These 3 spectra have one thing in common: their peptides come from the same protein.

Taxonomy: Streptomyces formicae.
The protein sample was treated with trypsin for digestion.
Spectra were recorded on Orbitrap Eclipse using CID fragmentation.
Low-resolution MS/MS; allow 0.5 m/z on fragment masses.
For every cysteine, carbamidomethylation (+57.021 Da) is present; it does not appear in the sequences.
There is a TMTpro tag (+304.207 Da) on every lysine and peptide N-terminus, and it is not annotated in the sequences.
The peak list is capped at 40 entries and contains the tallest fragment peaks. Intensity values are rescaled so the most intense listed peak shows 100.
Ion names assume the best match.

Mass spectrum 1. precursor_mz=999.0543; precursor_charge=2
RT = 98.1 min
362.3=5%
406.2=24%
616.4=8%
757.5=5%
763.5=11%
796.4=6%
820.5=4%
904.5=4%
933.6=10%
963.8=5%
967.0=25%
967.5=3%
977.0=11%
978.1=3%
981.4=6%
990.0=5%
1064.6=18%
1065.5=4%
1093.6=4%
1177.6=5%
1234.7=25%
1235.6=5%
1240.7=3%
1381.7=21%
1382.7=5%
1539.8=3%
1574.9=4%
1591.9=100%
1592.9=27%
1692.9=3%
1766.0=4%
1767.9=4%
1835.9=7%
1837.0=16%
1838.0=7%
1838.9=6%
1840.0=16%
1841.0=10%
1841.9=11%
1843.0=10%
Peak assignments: 1591.9 -> y14; 1592.9 -> y14 M+1; 1234.7 -> y11; 406.2 -> b1; 1381.7 -> y12; 1064.6 -> y9; 763.5 -> b4; 933.6 -> b6; 616.4 -> b3; 796.4 -> y14(2+); 1235.6 -> y11 M+1; 990.0 -> prec-H2O(2+); 757.5 -> y7; 1382.7 -> y12 M+1; 1177.6 -> y10; 1766.0 -> b13; 820.5 -> b5; 1093.6 -> b7; 904.5 -> y8; 1065.5 -> y9 M+1; 1574.9 -> y14-NH3; 1240.7 -> b8; 1539.8 -> b11
Candidate peptides:
* TPLFGICFGNQILGR | 99%

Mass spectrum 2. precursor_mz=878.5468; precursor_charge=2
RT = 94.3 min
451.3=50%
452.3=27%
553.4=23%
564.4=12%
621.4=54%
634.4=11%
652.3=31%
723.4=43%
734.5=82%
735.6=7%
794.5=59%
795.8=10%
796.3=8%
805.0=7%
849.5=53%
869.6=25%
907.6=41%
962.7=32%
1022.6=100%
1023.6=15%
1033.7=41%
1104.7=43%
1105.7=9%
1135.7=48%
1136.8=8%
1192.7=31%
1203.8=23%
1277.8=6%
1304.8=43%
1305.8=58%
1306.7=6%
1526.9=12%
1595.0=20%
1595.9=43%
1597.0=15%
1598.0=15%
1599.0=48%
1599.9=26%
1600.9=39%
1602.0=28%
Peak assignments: 1022.6 -> b7; 734.5 -> y4; 794.5 -> b5; 1305.8 -> b10; 621.4 -> y3; 849.5 -> y5; 451.3 -> y1; 1135.7 -> b8; 1104.7 -> y8; 723.4 -> b4; 1304.8 -> y10; 1033.7 -> y7; 907.6 -> b6; 962.7 -> y6; 652.3 -> b3; 1192.7 -> b9; 452.3 -> b1; 869.6 -> prec-H2O(2+); 553.4 -> b2; 1203.8 -> y9; 1023.6 -> b7 M+1; 564.4 -> y2; 634.4 -> b3-H2O; 1105.7 -> y8 M+1; 1136.8 -> b8 M+1; 735.6 -> y4 M+1; 1277.8 -> a10; 1306.7 -> b10 M+1
Candidate peptides:
* FTVAAIDLGIK | 99%

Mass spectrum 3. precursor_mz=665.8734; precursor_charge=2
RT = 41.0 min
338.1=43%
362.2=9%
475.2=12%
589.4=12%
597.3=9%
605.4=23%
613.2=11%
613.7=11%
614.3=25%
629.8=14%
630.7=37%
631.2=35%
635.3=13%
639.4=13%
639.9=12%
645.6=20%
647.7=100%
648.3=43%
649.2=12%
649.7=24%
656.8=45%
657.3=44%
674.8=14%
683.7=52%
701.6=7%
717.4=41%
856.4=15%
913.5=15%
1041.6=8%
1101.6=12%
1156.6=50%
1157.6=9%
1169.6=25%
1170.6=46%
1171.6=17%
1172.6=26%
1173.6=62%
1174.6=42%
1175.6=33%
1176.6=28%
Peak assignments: 1156.6 -> b8; 656.8 -> prec-H2O(2+); 717.4 -> b4; 614.3 -> y5; 913.5 -> b6; 856.4 -> y7; 589.4 -> b3; 475.2 -> b2; 362.2 -> b1; 1157.6 -> b8 M+1; 597.3 -> y5-NH3; 1041.6 -> b7
Candidate peptides:
* GINQPVQDR | 99%

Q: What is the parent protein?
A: Carbamoyl phosphate synthase small chain (carA, A0A291Q454).

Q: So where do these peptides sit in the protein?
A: FTVAAIDLGIK (187-197), TPLFGICFGNQILGR (258-272), GINQPVQDR (287-295).

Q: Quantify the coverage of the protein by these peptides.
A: 35 of 380 residues (9%).